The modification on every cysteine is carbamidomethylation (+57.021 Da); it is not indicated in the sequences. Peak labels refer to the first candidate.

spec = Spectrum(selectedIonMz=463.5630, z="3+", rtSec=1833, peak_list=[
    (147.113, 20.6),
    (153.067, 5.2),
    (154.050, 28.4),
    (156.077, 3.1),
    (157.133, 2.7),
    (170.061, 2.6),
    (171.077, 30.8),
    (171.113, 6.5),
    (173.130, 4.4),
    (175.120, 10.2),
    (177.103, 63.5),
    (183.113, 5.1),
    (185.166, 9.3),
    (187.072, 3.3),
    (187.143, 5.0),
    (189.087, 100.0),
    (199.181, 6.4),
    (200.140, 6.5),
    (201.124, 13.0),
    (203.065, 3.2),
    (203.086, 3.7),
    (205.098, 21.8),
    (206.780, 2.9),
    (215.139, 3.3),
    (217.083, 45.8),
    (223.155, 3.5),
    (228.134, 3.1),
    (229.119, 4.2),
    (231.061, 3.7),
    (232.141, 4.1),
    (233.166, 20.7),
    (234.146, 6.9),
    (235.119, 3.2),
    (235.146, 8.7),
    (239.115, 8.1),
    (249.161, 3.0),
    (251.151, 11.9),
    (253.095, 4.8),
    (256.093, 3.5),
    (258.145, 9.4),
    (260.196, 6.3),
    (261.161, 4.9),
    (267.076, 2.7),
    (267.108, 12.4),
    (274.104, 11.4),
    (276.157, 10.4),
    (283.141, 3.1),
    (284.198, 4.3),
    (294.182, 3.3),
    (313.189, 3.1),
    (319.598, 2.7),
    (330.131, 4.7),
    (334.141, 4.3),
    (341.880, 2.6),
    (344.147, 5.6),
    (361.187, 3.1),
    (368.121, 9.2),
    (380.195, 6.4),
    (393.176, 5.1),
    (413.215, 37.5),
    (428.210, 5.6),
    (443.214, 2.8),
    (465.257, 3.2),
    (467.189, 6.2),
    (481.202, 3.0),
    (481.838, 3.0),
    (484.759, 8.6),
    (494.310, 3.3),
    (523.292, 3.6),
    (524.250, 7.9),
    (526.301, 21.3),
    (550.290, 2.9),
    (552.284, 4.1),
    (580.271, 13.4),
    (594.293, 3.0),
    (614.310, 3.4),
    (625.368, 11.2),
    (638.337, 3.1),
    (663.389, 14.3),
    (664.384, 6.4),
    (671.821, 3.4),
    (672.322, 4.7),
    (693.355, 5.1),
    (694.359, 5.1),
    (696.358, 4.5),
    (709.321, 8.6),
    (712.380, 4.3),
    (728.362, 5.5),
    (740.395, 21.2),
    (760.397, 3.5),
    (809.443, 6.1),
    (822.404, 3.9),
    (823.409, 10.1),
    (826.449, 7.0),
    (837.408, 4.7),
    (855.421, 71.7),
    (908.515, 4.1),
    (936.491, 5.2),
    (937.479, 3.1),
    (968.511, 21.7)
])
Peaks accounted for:
147.113  y1
276.157  y2
413.215  y3
526.301  y4
625.368  y5
313.189  y5 2+
740.395  y6
855.421  y7
428.210  y7 2+
968.511  y8
484.759  y8 2+
217.083  b2
274.104  b3
258.145  y2-H2O
837.408  y7-H2O
256.093  b3-H2O
189.087  a2
177.103  internal GF-CO
187.072  internal EG
201.124  internal ID-CO
203.065  internal DD-CO
205.098  internal GF
223.155  internal LH-CO
229.119  internal ID
231.061  internal DD
233.166  internal FI-CO
239.115  internal HE-CO
251.151  internal LH
261.161  internal FI
267.108  internal HE
330.131  internal DDV
334.141  internal EGF
344.147  internal IDD
380.195  internal LHE
443.214  internal IDDV
Interpretation: SEGFIDDVLHEK
Probability: 0.99
Mods: none
Formula: C61H93N15O22
Calculated monoisotopic mass: 1387.6620 Da
Precursor error: +3.7 ppm
Intensity explained: 62%
Bonds covered: 10 of 11
Neutral mass: 1387.667 Da

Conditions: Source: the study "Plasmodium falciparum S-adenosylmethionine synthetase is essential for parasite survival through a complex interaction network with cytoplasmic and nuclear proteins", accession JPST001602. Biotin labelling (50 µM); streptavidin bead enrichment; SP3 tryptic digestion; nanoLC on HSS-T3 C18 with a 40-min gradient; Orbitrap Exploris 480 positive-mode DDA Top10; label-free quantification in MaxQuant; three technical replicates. Recorded for this sample: organism: Plasmodium falciparum; strain: NF54; extract: streptavidin pull-down of biotinylated proteins; method: nanoLC-MS/MS Orbitrap Exploris 480 DDA positive mode. The protease here was trypsin. The spectra were recorded with HCD fragmentation.